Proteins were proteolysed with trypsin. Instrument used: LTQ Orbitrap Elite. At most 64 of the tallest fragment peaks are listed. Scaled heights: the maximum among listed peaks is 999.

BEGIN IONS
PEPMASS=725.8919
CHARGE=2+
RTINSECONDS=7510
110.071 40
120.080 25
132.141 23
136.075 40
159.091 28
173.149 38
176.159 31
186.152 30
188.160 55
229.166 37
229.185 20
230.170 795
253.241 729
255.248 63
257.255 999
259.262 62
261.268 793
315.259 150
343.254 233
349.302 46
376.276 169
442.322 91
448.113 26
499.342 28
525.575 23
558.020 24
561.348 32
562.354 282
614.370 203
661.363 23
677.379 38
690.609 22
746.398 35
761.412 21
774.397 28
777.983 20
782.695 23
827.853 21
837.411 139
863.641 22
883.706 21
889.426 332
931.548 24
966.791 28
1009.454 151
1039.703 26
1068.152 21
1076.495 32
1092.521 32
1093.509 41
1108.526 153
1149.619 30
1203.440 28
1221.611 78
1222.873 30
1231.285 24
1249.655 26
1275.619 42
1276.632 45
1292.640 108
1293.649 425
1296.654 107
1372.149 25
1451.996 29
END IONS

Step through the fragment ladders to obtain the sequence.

Neutral mass 1449.769 Da (precursor m/z 725.8919, 2+).

y ladder from the C-terminus, baseline water + proton = 19.018:
y1 376.276: +357.258 = K(+229.16)
y2 562.354: +186.078 = W
y3 677.379: +115.025 = D
y4 837.411: +160.032 = C(+57.02)
y6 1009.454: +172.043 = a gap that may be D + G (this step gives no order)
y7 1108.526: +99.072 = V
MH+ - last y ion: 342.25 = L/I with the terminal +229.16

The b series goes from the N-terminus, and its starting value is a proton (1.007):
b1 343.254: +342.247 = L/I with the terminal +229.16
b2 442.322: +99.068 = V
b3 499.342: +57.020 = G
b4 614.370: +115.028 = D
b5 774.397: +160.027 = C(+57.02)
b6 889.426: +115.029 = D
From the last b ion to the whole peptide (MH+, less water): 543.34 = a gap that may be K(+229.16) + W (this step gives no order)

The peptide assignment is [TMT6plex]-LVGDC[Carbamidomethyl]DWK[TMT6plex], for which the calculated mass is 1449.769 Da. The mass differences alone cannot distinguish L from I.

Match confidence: 0.99
Marked peaks: 159.091 imm W; 230.170 intact tag; 315.259 a1; 343.254 b1; 376.276 y1; 442.322 b2; 448.113 internal GDC[Carbamidomethyl]D; 499.342 b3; 562.354 y2; 614.370 b4; 677.379 y3; 774.397 b5; 837.411 y4; 889.426 b6; 1009.454 y6; 1108.526 y7